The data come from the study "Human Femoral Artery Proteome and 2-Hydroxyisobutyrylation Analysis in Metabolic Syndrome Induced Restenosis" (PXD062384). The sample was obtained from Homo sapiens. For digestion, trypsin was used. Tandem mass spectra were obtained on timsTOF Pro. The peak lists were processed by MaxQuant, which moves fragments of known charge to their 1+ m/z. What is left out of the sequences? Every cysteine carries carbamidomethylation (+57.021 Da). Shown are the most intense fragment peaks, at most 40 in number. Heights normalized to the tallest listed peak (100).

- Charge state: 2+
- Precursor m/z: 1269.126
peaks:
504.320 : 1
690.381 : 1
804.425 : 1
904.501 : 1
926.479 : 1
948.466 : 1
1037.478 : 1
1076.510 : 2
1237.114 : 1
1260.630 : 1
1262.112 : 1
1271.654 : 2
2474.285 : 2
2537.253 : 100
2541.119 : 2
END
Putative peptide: AIQLTYNP[+15.9949]DESSKPN[+0.9840]MIDAATLK [unlikely, 20%]; alternatively AIQLTYNPDESSKPN[+0.9840]M[+15.9949]IDAATLK [unlikely, 20%]; alternatively AIQLTYNPDESSKP[+15.9949]N[+0.9840]MIDAATLK [unlikely, 10%]; alternatively something unlisted [possible, 50%]
Observed mass: 2536.237 Da
Peak labels, taking the likeliest candidate: b6 (690.38), b7 (804.43), precursor-NH3++ (1260.63), y12-H2O (1271.65), precursor (2537.25)